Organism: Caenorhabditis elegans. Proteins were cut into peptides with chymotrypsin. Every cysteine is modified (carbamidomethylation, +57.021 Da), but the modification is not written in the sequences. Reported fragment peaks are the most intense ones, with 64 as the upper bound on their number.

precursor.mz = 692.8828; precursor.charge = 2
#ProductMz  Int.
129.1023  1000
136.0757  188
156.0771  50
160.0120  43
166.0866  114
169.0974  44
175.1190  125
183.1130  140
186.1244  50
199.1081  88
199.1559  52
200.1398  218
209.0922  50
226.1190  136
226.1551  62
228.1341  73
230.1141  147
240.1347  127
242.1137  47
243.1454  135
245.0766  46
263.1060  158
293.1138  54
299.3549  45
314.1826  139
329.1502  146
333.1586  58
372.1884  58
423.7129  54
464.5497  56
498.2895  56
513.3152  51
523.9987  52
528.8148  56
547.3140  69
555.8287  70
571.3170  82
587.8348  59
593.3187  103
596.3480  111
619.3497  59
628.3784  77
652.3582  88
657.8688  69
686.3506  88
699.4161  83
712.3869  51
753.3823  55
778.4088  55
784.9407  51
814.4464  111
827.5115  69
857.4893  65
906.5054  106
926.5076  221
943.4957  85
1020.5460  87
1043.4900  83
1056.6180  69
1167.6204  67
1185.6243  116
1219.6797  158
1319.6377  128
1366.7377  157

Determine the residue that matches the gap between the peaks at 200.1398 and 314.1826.
They sit 114.0428 apart, and that matches asparagine (N) (residue mass 114.0429).

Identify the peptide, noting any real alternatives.
AKNKEKKTQYF
Conf.: almost certain
Alternative assignments: none in contention

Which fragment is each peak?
[(136.0757, "imm(Y)"), (166.0866, "y_1"), (183.1130, "b_2-NH3"), (200.1398, "b_2"), (314.1826, "b_3"), (329.1502, "y_2"), (372.1884, "internal-NKE"), (528.8148, "b_9 2+"), (571.3170, "b_5"), (593.3187, "y_9 2+"), (686.3506, "y_5"), (699.4161, "b_6"), (814.4464, "y_6"), (827.5115, "b_7"), (943.4957, "y_7"), (1056.6180, "b_9"), (1167.6204, "y_9-H2O"), (1185.6243, "y_9"), (1219.6797, "b_10")]

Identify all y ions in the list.
y1, y2, y5, y6, y7 and y9.